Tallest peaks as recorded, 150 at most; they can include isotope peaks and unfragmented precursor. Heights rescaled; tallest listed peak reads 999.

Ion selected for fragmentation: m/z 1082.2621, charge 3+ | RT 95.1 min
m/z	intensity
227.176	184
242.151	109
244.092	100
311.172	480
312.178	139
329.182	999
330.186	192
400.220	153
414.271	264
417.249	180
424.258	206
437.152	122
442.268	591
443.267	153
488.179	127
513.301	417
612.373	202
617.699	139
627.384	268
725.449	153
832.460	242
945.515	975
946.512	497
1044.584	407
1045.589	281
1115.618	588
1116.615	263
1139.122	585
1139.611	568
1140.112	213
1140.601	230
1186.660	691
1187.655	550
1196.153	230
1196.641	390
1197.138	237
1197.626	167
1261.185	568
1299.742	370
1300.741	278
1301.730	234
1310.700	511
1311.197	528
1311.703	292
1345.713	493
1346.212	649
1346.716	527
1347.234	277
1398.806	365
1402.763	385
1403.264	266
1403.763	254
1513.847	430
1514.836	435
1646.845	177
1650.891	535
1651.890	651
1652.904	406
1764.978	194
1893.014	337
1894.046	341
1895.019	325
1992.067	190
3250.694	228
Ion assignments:
y3	417.249
y5	627.384
y8	945.515
y9	1044.584
y10	1115.618
y11	1186.660
y12	1299.742
y13	1398.806
y14	1513.847
y15	1650.891
y17	1893.014
y18	1992.067
y21(2+)	1139.122
y22(2+)	1196.153
y25(2+)	1345.713
b3	329.182
b4	442.268
b7	725.449
y3-NH3	400.220
y4-NH3	513.301
b3-H2O	311.172
b4-H2O	424.258
a4	414.271
int. IL	227.176
int. QI	242.151
int. EN	244.092
b3-H2O isotope	312.178
b3 isotope	330.186
b4 isotope	443.267
y8 isotope	946.512
y9 isotope	1045.589
y10 isotope	1116.615
y11 isotope	1187.655
y12 isotope	1300.741
y25(2+) isotope	1346.212
y25(2+) 2nd isotope	1346.716
y15 isotope	1651.890
y15 2nd isotope	1652.904
Assignment: ISQILAVENPTSVEIHDVLAAVGFNPLLER
Confidence in the match: confident
Molecular formula: C146H238N38O45
Monoisotopic mass: 3243.7503 Da
Intensity explained: 66%
Backbone bonds with an ion: 18 of 29
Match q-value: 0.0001
Observed mass: 3243.764 Da

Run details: Protease for the digest: trypsin. Fragmentation = HCD.